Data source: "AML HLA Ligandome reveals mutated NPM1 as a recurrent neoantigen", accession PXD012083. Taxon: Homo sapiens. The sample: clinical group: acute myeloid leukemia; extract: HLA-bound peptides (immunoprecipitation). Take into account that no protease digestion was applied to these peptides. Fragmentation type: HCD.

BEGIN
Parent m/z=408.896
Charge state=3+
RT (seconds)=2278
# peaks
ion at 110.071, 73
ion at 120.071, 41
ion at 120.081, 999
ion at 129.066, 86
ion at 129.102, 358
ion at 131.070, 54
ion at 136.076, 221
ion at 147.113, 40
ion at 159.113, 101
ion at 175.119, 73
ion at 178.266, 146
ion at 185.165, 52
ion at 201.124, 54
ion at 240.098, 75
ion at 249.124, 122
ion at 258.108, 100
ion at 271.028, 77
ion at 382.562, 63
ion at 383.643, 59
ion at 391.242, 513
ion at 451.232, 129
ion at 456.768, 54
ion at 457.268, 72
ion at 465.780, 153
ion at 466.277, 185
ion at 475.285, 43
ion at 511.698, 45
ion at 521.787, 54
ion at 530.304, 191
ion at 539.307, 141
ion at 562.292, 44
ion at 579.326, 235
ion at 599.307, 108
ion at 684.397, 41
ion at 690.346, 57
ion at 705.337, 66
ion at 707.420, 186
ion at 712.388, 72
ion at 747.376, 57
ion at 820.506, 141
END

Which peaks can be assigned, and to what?
- F immonium, 120.08
- int EQ-H2O, 240.10
- a2, 249.12
- int EQ, 258.11
- y3, 451.23
- y7-H2O++, 465.78
- y7-NH3++, 466.28
- b8-NH3++, 521.79
- b8++, 530.30
- y8++, 539.31
- y4, 579.33
- y5, 707.42
- y6, 820.51

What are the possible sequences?
FEQIKKERF [0.99]

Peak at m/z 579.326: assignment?
The ion observed at m/z 579.326 is y4. It represents the last 4 residues (KERF), charge 1+.

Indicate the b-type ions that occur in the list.
b8.

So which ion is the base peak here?
The ion F immonium gives the peak at m/z 120.081; it corresponds to the immonium ion of phenylalanine.